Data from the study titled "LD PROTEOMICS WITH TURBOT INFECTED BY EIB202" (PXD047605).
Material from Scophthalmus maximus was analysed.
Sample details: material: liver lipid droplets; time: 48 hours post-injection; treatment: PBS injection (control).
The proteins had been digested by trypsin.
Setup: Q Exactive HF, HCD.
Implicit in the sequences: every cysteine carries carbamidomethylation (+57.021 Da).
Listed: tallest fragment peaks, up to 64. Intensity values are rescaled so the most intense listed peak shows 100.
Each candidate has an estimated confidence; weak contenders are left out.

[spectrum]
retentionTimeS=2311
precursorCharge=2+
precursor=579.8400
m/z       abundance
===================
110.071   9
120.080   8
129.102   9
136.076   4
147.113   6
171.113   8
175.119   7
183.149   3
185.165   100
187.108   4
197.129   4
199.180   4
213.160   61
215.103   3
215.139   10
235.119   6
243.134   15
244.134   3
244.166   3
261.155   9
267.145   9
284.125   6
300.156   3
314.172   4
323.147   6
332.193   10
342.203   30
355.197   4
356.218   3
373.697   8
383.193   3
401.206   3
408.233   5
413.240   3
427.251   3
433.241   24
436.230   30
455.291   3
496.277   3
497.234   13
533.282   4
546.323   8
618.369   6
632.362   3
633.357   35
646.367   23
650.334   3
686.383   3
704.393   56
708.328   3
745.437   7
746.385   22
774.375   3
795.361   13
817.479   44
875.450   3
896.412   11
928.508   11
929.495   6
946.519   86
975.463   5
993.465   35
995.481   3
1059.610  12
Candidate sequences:
- VLELASITANK, probability 0.99
Molecular formula: C51H91N13O17
Theoretical neutral mass: 1157.6656 Da
Precursor error: -0.1 ppm
Bonds covered: 10 of 10
Observed mass: 1157.665 Da
Order not shown by the fragments: none
Peak assignments:
147.11	y1
261.16	y2
332.19	y3
433.24	y4
546.32	y5
633.36	y6
704.39	y7
817.48	y8
946.52	y9
1059.61	y10
213.16	b2
342.20	b3
455.29	b4
129.10	y1-H2O
686.38	y7-H2O
928.51	y9-H2O
929.50	y9-NH3
185.17	a2
197.13	int. IT-H2O
215.14	int. IT
243.13	int. LE
314.17	int. ELA
356.22	int. LEL
401.21	int. ELAS